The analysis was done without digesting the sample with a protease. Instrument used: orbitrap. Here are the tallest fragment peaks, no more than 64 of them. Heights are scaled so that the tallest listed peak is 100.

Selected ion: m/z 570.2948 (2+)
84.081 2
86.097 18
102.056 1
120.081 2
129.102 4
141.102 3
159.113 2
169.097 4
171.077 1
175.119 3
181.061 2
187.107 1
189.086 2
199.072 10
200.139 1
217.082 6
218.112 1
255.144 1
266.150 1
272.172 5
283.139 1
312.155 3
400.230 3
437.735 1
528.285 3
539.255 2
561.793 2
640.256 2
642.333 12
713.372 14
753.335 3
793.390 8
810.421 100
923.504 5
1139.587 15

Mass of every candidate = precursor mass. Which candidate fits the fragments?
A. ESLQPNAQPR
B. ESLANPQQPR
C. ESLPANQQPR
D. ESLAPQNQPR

C, namely ESLPANQQPR.

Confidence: 0.99
Peak identities: y7+ 810.421, L/I immonium 86.097, precursor+ 1139.587, y6+ 713.372, y5+ 642.333, b2-H2O+ 199.072, y7-NH3+ 793.390, b2+ 217.082, y8+ 923.504, y2+ 272.172, internal PA 169.097, y1+ 175.119, internal PA-CO 141.102, b3-H2O+ 312.155, y4+ 528.285, y3+ 400.230, a2+ 189.086, internal PANQQ 539.255, internal PAN 283.139, y2-NH3+ 255.144, a1+ 102.056